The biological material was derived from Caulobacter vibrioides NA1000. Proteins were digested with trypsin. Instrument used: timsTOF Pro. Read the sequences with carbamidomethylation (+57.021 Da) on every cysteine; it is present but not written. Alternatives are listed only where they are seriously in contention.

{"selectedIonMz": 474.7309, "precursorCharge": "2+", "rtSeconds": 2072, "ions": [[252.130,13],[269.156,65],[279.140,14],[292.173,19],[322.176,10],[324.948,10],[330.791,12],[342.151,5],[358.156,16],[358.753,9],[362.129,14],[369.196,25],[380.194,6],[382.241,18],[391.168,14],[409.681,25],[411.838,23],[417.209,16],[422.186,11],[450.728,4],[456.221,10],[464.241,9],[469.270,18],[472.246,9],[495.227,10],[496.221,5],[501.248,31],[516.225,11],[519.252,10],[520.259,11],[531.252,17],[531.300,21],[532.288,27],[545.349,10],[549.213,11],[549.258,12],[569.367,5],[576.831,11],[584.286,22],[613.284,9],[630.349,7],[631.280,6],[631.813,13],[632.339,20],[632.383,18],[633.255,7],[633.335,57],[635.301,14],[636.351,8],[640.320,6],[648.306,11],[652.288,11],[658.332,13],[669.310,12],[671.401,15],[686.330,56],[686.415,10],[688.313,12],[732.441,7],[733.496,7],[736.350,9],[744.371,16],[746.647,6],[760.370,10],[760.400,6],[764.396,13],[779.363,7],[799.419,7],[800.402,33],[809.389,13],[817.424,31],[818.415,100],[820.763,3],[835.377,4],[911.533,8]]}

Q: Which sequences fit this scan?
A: MGQYSLHL
Match probability: 0.99
Could also be: none

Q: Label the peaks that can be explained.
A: 269.156 y2 | 382.241 y3 | 469.270 y4 | 549.213 b5-H2O | 632.339 y5 | 760.400 y6 | 799.419 y7-H2O | 800.402 y7-NH3 | 817.424 y7

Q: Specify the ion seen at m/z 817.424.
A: The peak at m/z 817.424 is assigned to y7, which represents the last 7 residues (GQYSLHL), charge 1+.